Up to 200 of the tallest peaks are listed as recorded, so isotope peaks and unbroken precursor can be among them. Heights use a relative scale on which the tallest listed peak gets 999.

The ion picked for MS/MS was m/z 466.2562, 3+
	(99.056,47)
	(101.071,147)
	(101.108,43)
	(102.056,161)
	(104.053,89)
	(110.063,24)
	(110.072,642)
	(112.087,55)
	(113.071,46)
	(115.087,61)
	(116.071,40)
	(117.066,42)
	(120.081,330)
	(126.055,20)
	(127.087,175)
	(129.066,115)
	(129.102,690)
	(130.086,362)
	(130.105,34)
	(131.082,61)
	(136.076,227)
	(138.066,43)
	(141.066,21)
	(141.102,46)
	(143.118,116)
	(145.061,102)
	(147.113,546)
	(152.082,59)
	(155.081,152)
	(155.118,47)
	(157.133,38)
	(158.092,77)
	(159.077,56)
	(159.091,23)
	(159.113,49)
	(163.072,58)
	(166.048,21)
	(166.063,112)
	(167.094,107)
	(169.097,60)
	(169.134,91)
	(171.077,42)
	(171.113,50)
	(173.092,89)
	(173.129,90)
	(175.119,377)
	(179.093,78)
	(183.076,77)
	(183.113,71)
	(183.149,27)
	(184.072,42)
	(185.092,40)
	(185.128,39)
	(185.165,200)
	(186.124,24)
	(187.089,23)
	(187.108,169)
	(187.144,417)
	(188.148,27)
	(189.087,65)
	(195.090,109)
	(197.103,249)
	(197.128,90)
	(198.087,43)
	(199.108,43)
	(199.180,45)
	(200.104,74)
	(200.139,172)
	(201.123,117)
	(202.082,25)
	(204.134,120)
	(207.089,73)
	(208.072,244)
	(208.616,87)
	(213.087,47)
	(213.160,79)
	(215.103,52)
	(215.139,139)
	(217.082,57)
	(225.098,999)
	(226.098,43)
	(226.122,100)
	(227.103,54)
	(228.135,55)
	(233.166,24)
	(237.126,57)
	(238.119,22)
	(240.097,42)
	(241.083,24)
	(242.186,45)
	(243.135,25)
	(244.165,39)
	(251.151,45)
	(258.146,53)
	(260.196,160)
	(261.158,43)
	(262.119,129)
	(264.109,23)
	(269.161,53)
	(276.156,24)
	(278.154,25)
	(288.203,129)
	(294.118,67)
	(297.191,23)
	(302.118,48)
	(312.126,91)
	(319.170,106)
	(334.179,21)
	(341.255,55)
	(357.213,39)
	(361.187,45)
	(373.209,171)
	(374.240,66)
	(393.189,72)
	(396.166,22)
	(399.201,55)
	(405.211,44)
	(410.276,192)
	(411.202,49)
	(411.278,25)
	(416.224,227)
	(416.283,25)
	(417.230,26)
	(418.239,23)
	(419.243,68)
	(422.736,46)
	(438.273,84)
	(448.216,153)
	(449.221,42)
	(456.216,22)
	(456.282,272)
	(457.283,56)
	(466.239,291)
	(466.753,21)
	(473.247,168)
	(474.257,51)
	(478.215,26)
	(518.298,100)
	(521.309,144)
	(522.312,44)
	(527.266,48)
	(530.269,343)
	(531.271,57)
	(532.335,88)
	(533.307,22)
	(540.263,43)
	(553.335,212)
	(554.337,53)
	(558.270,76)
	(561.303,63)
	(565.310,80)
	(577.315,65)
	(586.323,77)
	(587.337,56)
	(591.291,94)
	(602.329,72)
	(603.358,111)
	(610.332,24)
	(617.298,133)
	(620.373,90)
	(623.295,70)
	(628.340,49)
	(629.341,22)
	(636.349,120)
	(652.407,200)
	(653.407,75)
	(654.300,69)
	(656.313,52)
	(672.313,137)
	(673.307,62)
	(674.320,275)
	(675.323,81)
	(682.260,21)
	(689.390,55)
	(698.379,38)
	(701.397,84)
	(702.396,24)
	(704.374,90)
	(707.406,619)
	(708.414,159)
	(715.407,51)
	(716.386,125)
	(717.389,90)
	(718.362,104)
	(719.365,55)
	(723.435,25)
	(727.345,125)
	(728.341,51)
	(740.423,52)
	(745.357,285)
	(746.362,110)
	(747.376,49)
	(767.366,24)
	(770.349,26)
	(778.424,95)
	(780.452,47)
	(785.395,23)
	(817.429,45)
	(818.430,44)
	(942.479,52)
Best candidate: KLVDPVAGSGGPGSR
How sure: high
Mods: none | Matched intensity: 20% | Bond coverage: 12 of 14 | Taxon: Homo sapiens
Interpreted peaks:
175.119  y1
530.269  y6
745.357  y9
674.320  y8
456.282  b4
416.224  y4
553.335  b5
652.407  b6
473.247  y5
617.298  y7
727.345  y9-H2O
746.362  y9 iso1
319.170  y3
208.616  y4²⁺
438.273  b4-H2O
675.323  y8 iso1
158.092  y1-NH3
653.407  b6 iso1
200.104  y4-NH3²⁺
237.126  y5²⁺
531.271  y6 iso1
457.283  b4 iso1
399.201  y4-NH3
341.255  b3
112.087  imm(R-NH3)
228.135  int(VAG)
554.337  b5 iso1
656.313  y8-H2O
780.452  b8
242.186  b2
101.108  a1
184.072  int(GSG-H2O)
417.230  y4 iso1
723.435  b7
202.082  int(GSG)
456.216  y5-NH3

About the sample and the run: The sample under study is from Homo sapiens. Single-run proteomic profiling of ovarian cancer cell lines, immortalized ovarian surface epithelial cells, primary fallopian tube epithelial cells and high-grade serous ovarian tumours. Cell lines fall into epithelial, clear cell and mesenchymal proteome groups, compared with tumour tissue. Recorded for this sample: material: cell line; strain: OVKATE. The protease used was trypsin. Method used for fragmentation: HCD.